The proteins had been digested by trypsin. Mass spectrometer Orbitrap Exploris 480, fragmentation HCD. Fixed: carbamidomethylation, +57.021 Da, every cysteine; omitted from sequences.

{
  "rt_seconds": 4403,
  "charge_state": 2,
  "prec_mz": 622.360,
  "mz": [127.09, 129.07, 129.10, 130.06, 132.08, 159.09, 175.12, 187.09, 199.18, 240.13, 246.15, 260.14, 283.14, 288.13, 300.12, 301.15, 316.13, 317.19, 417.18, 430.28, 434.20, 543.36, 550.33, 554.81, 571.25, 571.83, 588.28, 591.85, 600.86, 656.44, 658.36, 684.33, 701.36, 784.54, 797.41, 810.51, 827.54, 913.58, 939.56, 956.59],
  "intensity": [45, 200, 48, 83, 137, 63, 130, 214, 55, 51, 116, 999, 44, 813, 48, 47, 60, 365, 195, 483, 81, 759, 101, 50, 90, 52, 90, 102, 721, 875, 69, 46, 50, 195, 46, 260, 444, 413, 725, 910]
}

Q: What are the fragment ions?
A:
175.12: y1 +R
246.15: y2 +A
317.19: y3 +A
430.28: y4 +L
543.36: y5 +L
656.44: y6 +L
827.54: y7 +K(carb)
956.59: y8 +E
571.83: y9++ +W
288.13: b2 +TW
417.18: b3 +E
588.28: b4 +K(carb)
701.36: b5 +L
810.51: y7-NH3
939.56: y8-NH3
571.25: b4-NH3
684.33: b5-NH3
797.41: b6-NH3
260.14: a2
283.14: internal EK(carb)-H2O
301.15: internal EK(carb)
316.13: internal WE
159.09: imm. W

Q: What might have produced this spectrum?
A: TWEK(carb)LLLAAR
Posterior probability: 90%
Lower-ranked matches: none found